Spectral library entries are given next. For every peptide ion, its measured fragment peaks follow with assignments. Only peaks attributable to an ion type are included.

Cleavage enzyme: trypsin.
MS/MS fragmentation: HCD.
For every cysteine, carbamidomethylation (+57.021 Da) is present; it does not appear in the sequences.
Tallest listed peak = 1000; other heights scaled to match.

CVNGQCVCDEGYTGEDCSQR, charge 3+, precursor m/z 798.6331
	(175.119 226) (y1)
	(232.111 344) (a2)
	(260.106 152) (b2)
	(284.088 62) (int(DEG-H2O))
	(300.130 106) (int(NGQ))
	(302.099 60) (int(DEG))
	(303.177 63) (y2)
	(374.150 78) (b3)
	(390.209 92) (y3)
	(405.109 70) (int(CDE))
	(462.131 65) (int(CDEG))
	(476.694 258) (y8++)
	(542.200 72) (b5-NH3)
	(550.239 301) (y4)
	(558.225 174) (y9++)
	(559.230 176) (b5)
	(665.265 354) (y5)
	(702.229 89) (b6-NH3)
	(719.261 87) (b6)
	(788.785 114) (y13++)
	(792.627 189) (prec-H2O+++)
	(792.965 321) (prec-NH3+++)
	(801.303 91) (b7-NH3)
	(818.322 199) (b7)
	(851.329 1000) (y7)
	(952.377 698) (y8)
	(1115.449 175) (y9)
	(1172.461 328) (y10)
	(1279.453 194) (b11)
Estimated confidence: 0.99